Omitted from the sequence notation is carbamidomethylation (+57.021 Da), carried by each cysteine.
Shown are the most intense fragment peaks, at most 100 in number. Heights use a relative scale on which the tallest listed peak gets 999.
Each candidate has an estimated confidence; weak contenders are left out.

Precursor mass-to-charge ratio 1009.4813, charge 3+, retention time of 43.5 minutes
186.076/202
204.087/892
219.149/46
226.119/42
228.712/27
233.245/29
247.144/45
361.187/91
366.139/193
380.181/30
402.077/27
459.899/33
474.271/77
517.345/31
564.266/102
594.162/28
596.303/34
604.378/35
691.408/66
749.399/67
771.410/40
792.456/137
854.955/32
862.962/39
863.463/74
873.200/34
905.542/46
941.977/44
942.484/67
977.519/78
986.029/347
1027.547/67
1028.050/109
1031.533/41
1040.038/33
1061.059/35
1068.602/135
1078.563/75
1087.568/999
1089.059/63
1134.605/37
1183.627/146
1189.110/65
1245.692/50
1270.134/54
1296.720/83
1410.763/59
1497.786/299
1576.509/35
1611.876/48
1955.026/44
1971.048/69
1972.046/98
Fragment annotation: 517.345 is y4 | 604.378 is y5 +S | 691.408 is y6 +S | 792.456 is y7 +T | 905.542 is y8 +I | 1068.602 is y9 +Y | 1183.627 is y10 +D | 1296.720 is y11 +L | 1410.763 is y12 +N | 1497.786 is y13 +S | 749.399 is y13++ | 862.962 is y15++ +NI | 247.144 is b2 +VF | 361.187 is b3 +N | 474.271 is b4 +I | 771.410 is b7-NH3 | 219.149 is a2 | 186.076 is HexNAc-H2O | 204.087 is HexNAc | 366.139 is HexHexNAc | 986.029 is Y0++ | 1087.568 is Y1++ | 1189.110 is Y2++ | 1270.134 is Y3++ | 1971.048 is Y0 | 863.463 is y15++ isotope | 1972.046 is Y0 isotope
First choice: VFN[+1054.3700]ISNLDYITSSTLRK isolated at M+1 - 90%
Modifications: an N-glycan of composition HexNAc2Hex4 on N3 | Molecular formula: C128H209N25O58 | Theoretical neutral mass: 3024.4173 Da | Bond coverage: 12 of 16 | From protein: Putative cell wall protein (CTHT_0063570, G0SEF6) | Measured neutral mass: 3025.422 Da (M+1 peak)

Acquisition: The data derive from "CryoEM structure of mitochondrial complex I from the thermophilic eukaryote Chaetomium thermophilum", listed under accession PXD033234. organism=Thermochaetoides thermophila. Digestion enzyme: trypsin. How were the spectra acquired? On Orbitrap Fusion Lumos, using HCD.